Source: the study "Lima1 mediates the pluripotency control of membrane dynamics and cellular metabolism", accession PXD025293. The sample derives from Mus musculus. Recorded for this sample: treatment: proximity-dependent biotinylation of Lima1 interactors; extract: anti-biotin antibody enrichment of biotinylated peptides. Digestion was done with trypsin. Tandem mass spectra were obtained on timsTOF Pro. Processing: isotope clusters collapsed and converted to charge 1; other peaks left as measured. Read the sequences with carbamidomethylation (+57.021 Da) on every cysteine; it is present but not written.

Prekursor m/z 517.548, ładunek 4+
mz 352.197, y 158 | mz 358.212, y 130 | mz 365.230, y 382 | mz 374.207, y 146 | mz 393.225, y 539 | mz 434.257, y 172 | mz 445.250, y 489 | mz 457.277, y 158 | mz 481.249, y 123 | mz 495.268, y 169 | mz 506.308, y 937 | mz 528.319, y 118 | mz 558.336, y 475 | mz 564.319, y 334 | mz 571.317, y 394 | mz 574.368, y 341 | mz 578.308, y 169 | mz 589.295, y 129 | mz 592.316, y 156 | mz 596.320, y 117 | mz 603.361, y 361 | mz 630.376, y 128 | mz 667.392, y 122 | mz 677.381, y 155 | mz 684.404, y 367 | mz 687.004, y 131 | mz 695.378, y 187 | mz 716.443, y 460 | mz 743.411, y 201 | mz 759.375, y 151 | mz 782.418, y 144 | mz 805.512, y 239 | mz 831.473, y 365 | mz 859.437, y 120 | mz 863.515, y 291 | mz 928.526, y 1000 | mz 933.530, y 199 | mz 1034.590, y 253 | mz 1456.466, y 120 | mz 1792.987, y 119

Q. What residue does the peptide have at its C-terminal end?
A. That is lysine (K).

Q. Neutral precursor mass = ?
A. 2066.163 Da. Working: subtract the proton mass 1.00728 from the m/z, then multiply by 4.

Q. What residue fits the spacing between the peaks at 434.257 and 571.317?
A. Measured gap 137.060 versus residue mass 137.059: a match to histidine (H).

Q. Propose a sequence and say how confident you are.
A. LAAHIPLFLYPFLHTVSK (confidence 0.99)

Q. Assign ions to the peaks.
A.
- 352.197: internal LHT
- 358.212: internal PLF
- 365.230: a4
- 374.207: internal LYP
- 393.225: b4
- 434.257: y4
- 495.268: internal PFLH
- 506.308: b5
- 571.317: y5
- 596.320: internal PFLHT
- 603.361: b6
- 684.404: y6
- 716.443: b7
- 831.473: y7
- 863.515: b8
- 928.526: y8

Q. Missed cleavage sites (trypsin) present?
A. None.

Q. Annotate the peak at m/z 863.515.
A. Peak m/z 863.515 -> b8: the first 8 residues (LAAHIPLF), charge 1+.

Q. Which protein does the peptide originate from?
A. CCR4-NOT transcription complex subunit 9 (Cnot9, Q9JKY0), residues 111 to 128.

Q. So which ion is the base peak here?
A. m/z 928.526 is labelled y8, which refers to the last 8 residues (PFLHTVSK), charge 1+.